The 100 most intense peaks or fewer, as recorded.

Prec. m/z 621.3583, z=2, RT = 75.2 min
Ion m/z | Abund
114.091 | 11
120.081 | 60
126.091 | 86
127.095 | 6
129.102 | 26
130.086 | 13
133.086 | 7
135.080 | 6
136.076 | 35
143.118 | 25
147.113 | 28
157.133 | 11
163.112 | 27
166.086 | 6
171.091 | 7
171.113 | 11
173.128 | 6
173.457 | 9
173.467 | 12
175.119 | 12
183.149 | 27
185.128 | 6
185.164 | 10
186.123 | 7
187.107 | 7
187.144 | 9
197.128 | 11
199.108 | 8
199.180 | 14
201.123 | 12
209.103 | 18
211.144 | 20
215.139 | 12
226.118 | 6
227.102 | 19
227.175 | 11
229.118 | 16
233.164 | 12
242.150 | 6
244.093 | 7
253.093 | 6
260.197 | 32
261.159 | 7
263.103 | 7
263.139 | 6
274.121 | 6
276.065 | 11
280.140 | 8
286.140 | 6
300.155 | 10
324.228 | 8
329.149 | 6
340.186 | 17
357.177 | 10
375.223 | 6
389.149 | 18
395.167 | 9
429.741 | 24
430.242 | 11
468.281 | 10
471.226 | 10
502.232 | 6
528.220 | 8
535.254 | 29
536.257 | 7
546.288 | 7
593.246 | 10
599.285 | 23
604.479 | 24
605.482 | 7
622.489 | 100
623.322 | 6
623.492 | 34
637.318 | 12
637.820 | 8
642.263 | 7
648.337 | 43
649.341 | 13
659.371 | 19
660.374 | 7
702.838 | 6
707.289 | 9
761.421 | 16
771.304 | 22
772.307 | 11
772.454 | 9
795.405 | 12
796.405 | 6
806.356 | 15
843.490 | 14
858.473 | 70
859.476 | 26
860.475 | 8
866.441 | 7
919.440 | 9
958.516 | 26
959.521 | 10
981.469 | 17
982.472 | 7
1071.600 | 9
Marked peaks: 147.11 y1, 260.20 y2, 375.22 y3, 546.29 y5, 659.37 y6, 772.45 y7, 843.49 y8, 958.52 y9, 1071.60 y10, 171.11 b2, 129.10 y1-18, 130.09 y1-17, 143.12 a2, 660.37 y6 13C, 959.52 y9 13C
Assignment: GIIDAILNGDIK
ID confidence: confident, 99%
Modifications: none
Formula: C55H96N14O18
Calculated monoisotopic mass: 1240.7027 Da
Precursor error: -0.5 ppm
Backbone bonds with an ion: 9 of 11
Observed mass: 1240.702 Da

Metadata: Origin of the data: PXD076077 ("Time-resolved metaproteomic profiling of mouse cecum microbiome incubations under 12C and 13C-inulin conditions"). Protease for the digest: trypsin. These are HCD spectra acquired on Orbitrap Fusion.